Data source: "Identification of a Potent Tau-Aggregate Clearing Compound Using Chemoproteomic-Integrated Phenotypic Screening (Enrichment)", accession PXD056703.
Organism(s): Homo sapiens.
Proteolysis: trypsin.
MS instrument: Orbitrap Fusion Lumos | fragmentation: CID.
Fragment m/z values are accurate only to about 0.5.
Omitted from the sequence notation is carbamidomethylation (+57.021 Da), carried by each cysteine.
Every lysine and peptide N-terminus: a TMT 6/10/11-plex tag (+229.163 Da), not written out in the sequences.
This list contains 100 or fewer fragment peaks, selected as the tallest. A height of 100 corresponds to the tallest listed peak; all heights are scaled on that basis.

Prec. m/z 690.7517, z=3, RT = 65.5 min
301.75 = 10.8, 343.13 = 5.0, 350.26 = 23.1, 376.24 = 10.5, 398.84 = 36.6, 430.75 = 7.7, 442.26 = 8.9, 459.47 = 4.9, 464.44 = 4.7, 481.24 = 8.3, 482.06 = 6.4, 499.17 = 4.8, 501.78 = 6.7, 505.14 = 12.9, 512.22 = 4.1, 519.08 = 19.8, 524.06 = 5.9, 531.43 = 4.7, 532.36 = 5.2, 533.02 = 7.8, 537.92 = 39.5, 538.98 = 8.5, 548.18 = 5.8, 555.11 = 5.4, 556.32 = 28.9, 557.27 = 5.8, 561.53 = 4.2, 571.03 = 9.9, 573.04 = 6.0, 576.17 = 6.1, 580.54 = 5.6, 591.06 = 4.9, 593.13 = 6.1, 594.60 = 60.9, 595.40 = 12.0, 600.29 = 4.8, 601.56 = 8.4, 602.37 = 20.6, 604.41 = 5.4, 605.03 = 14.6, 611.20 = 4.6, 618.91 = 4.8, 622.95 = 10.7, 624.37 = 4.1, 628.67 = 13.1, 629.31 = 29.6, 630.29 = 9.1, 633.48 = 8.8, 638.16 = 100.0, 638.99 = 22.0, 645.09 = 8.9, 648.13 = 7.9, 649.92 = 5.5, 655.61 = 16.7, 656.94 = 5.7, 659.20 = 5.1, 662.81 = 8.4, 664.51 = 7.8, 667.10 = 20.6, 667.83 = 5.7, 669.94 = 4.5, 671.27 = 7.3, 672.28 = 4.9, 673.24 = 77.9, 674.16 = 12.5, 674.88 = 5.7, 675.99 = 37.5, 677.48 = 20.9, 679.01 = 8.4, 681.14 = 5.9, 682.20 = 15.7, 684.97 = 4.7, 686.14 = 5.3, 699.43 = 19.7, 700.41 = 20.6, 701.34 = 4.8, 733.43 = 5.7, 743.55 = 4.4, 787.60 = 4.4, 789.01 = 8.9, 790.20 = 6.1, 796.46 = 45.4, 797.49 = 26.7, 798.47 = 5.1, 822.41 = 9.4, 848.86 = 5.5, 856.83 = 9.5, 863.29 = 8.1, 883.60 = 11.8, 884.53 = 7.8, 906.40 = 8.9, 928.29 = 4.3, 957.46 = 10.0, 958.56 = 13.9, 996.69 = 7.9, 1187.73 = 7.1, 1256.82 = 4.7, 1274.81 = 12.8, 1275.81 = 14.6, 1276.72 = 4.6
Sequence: GKSETILSPPPEK, 0.99
Elemental formula: C85[13C]12H163N18[15N]3O27 | Cleavages seen: 8 of 12 | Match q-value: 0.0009 | Neutral mass: 2069.233 Da
Ion assignments: 301.75 is y3++ | 350.26 is y4++ | 376.24 is y1 | 398.84 is y5++ | 442.26 is y6++ | 481.24 is b5++ | 505.14 is y2 | 537.92 is b6++ | 594.60 is b7++ | 602.37 is y3 | 638.16 is b8++ | 677.48 is b9-H2O++ | 699.43 is y4 | 796.46 is y5 | 797.49 is y5 iso1 | 883.60 is y6 or y12-H2O++ | 996.69 is y7 | 1187.73 is b7 | 1274.81 is b8